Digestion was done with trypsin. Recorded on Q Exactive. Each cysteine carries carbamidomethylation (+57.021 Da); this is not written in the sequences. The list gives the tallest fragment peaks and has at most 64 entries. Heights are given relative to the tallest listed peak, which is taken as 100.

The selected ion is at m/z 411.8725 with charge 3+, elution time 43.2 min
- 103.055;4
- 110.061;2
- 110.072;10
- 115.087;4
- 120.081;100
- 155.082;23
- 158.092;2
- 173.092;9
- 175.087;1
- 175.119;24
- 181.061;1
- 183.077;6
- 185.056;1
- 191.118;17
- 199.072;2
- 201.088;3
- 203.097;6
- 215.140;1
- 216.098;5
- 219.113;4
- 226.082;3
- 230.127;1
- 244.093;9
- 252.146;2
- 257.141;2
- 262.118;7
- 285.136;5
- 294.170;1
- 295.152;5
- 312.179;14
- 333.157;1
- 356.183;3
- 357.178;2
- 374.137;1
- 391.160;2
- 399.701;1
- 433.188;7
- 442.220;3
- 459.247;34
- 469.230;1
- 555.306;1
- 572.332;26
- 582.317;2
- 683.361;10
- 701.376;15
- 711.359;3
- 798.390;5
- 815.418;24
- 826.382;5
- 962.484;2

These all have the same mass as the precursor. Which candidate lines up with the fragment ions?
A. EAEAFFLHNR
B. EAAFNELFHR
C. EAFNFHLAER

B
The matched b and y ions number 2 for A, 9 for B and 2 for C.

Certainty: 99%
Annotated peaks:
m/z 110.07: Imm-H
m/z 120.08: Imm-F
m/z 158.09: y1-17
m/z 173.09: a2
m/z 175.12: y1
m/z 183.08: b2-18
m/z 191.12: int(AF-28)
m/z 201.09: b2
m/z 216.10: int(NE-28)
m/z 219.11: int(AF)
m/z 226.08: int(NE-18)
m/z 230.13: y3^2+
m/z 244.09: int(NE)
m/z 257.14: int(FH-28)
m/z 262.12: int(FN)
m/z 285.14: int(FH)
m/z 294.17: y2-18
m/z 295.15: y2-17
m/z 312.18: y2
m/z 333.16: int(AFN)
m/z 357.18: int(NEL)
m/z 391.16: int(FNE)
m/z 399.70: y6-17^2+
m/z 442.22: y3-17
m/z 459.25: y3
m/z 555.31: y4-17
m/z 572.33: y4
m/z 683.36: y5-18
m/z 701.38: y5
m/z 798.39: y6-17
m/z 815.42: y6
m/z 962.48: y7